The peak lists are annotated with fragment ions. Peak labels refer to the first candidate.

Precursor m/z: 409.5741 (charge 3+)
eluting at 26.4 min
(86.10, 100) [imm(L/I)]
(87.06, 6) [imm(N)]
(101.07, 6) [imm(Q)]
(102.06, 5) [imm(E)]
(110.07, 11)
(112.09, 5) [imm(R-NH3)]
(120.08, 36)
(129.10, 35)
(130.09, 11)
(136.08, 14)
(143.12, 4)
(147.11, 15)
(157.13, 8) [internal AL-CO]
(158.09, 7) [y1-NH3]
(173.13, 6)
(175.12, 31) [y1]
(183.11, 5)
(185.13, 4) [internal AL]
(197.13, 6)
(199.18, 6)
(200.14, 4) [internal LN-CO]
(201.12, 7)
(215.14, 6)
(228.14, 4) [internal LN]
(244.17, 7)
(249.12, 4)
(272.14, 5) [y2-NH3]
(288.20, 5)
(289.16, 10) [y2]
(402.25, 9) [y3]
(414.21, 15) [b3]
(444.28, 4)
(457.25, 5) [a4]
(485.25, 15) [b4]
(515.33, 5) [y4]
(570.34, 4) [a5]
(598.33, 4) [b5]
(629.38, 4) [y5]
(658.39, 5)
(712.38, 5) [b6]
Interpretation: RQEALNLINR (secure)
Modifications: none; Elemental formula: C51H91N19O16; Cleavages seen: 7 of 9; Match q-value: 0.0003; Neutral mass: 1225.700 Da

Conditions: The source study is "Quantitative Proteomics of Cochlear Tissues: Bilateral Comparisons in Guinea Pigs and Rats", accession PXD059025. The study's record names Rattus norvegicus and Cavia porcellus. Sample details: run type: fraction series; material: cochlea (whole tissue); health: healthy; extract: SDS-PAGE in-gel trypsin digest; fraction: gel slice 2. Proteins were digested with trypsin. The measurements used Q Exactive as the mass spectrometer and HCD for fragmentation.